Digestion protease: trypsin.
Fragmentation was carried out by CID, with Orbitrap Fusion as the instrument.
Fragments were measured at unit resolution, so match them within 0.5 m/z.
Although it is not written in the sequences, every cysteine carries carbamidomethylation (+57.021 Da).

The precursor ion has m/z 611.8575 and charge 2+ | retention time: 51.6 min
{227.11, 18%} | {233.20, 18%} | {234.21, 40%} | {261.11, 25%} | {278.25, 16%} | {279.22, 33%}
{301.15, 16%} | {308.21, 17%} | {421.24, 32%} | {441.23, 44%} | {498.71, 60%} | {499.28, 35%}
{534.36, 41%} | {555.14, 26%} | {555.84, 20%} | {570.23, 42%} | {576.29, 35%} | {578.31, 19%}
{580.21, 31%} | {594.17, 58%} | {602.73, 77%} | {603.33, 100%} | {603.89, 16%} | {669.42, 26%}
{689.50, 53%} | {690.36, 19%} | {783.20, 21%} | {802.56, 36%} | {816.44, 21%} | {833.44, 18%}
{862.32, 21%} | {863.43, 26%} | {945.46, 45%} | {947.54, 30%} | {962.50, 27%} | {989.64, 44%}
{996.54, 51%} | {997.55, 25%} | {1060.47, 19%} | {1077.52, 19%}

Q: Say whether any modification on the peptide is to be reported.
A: Nope.

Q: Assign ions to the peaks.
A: 234.21 = y2, 576.29 = y5, 689.50 = y6, 802.56 = y7, 996.54 = y9, 498.71 = y9++, 227.11 = b2, 421.24 = b4, 534.36 = b5, 989.64 = b9, 602.73 = precursor-H2O++, 690.36 = y6 isotope, 997.55 = y9 isotope

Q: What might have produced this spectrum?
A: IIGHIILNDSK
Est. probability: 0.99

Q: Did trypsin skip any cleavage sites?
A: None present.

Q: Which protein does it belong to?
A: Phosphofructokinase domain-containing protein (AB1Y20_001010, A0AB34K6H5), residues 190 to 200.